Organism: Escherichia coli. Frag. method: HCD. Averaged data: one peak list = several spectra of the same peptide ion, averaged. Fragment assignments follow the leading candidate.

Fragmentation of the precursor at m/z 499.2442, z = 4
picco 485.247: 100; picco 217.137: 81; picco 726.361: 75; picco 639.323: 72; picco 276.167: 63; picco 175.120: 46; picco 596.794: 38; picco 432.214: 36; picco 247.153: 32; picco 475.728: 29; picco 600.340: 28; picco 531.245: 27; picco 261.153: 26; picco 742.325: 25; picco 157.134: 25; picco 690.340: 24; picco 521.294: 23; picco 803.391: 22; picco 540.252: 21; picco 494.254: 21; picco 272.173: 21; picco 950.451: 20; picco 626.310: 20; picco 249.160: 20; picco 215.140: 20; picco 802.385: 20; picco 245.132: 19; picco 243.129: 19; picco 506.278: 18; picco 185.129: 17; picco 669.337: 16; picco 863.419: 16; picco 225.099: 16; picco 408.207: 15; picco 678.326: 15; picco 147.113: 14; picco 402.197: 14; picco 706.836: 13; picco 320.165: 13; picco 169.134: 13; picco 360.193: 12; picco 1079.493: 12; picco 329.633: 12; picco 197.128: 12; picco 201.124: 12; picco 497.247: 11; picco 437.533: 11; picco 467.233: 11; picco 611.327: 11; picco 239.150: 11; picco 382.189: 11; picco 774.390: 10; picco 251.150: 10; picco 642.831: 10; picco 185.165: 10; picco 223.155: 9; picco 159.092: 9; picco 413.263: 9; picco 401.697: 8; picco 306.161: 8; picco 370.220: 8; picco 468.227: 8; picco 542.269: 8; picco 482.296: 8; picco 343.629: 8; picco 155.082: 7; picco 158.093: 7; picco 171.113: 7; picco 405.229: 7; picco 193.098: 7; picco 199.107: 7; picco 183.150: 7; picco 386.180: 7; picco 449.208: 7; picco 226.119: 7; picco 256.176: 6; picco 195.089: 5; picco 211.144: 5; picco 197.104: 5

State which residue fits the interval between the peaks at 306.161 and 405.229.
The separation is 99.068, consistent with valine (V) at residue mass 99.068.

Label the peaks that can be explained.
175.120	y1
306.161	y2
405.229	y3
506.278	y4
669.337	y5
726.361	y6
863.419	y7
432.214	y7^2
950.451	y8
475.728	y8^2
1079.493	y9
540.252	y9^2
596.794	y10^2
678.326	y11^2
706.836	y12^2
256.176	b2
370.220	b3
485.247	b4
243.129	b4^2
639.323	b6
320.165	b6^2
802.385	b7
401.697	b7^2
158.093	y1-NH3
245.132	y4-NH3^2
531.245	y9-H2O^2
239.150	b2-NH3
467.233	b4-H2O
611.327	a6
774.390	a7
155.082	internal PG
195.089	internal HG
197.104	internal SH-CO
201.124	internal TV
225.099	internal SH
386.180	internal RND

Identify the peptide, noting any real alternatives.
VRNDPGYLESHGYTVMR, 0.99

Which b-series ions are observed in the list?
b2, b3, b4, b6 and b7.

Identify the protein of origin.
Probable L,D-transpeptidase YcbB (ycbB, P22525), residues 440 to 456.

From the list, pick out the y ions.
y1, y2, y3, y4, y5, y6, y7, y8, y9, y10, y11 and y12.